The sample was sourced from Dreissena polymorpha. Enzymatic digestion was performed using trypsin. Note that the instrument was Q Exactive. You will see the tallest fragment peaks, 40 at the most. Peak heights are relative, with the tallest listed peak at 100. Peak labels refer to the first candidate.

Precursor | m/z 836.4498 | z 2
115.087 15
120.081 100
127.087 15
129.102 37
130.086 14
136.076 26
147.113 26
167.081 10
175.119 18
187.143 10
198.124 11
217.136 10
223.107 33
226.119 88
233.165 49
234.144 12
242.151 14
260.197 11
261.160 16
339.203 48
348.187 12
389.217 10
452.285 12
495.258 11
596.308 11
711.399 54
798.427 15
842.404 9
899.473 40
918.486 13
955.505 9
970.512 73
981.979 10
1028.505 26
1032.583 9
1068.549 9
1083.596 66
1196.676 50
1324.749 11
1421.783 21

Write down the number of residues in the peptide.
Peptide length = 14 residues.

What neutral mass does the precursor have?
1670.885 Da. Working: subtract the proton mass 1.00728 from the m/z, then multiply by 2.

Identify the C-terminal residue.
K, that is, lysine.

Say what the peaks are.
ion	m/z
immonium F	120.081
y1-18	129.102
y1-17	130.086
immonium Y	136.076
y1	147.113
internal PQ-28	198.124
a2	223.107
internal PQ	226.119
internal QL	242.151
internal PQL	339.203
internal PQLL	452.285
y12^2	711.399
y6	798.427
y7	899.473
y8	970.512
y9	1083.596
y10	1196.676
y11	1324.749
y12	1421.783

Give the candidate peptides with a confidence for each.
SYPQLLATFNAYRK
Certainty: confident

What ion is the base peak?
Assignment for m/z 120.081: immonium F, i.e. the immonium ion of phenylalanine.

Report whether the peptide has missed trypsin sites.
1 (after R13).

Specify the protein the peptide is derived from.
Annexin (DPMN_055249, A0A9D4HQH4), residues 202 to 215.

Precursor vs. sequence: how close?
The error is +4.2 ppm relative to the theoretical m/z of 836.4463.